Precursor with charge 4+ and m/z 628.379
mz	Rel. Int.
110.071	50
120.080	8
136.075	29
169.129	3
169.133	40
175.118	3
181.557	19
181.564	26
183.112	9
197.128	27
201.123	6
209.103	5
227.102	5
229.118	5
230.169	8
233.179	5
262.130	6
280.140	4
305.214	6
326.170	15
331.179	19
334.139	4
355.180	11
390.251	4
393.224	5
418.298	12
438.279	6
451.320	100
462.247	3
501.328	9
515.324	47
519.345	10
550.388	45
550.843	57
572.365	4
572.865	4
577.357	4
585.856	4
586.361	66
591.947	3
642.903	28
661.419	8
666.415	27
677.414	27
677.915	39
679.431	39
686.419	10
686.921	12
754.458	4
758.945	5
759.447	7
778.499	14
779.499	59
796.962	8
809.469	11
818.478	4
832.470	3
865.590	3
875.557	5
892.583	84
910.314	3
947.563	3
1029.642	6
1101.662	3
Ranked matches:
1. (tmtpro)-LTFLLHAALSYTPVEVK(tmtpro) (confidence 99%)
Calculated monoisotopic mass: 2509.4805 Da
Intensity explained: 85%
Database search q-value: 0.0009
Protein match: Protein Njmu-R1 (C17orf75, Q9HAS0)
Residues: 217-233
Measured neutral mass: 2509.487 Da
Residues whose order the peaks leave open: Y11-T12
Peaks accounted for: 110.071 [immonium H], 120.080 [immonium F], 136.075 [immonium Y], 169.133 [int PV-CO], 183.112 [int LS-H2O], 197.128 [int PV], 201.123 [int LS], 209.103 [int HA], 229.118 [int VE], 280.140 [int HAA], 305.214 [tag ion], 326.170 [int PVE], 393.224 [int LHAA], 418.298 [b1], 438.279 [y5(2+)], 451.320 [y1], 515.324 [b6(2+)], 519.345 [b2], 550.388 [y2], 550.843 [b7(2+)], 577.357 [b8-H2O(2+)], 586.361 [b8(2+)], 642.903 [b9(2+)], 661.419 [y3-H2O], 666.415 [b3], 677.414 [b10-H2O(2+)], 677.915 [b10-H2O(2+) M+1], 679.431 [y3], 686.419 [b10(2+)], 686.921 [b10(2+) M+1], 758.945 [b11-H2O(2+)], 759.447 [b11-H2O(2+) M+1], 778.499 [y4], 779.499 [b4], 809.469 [b12-H2O(2+)], 818.478 [b12(2+)], 875.557 [y5], 892.583 [b5], 1029.642 [b6]

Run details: The sample analysed here came from Homo sapiens. Sample details: strain: HEK293T; material: cell lysate; extract: DBIA-labelled cysteine peptides, streptavidin enrichment. Digestion of the proteins employed trypsin. Spectra from Orbitrap Eclipse, fragmentation method HCD.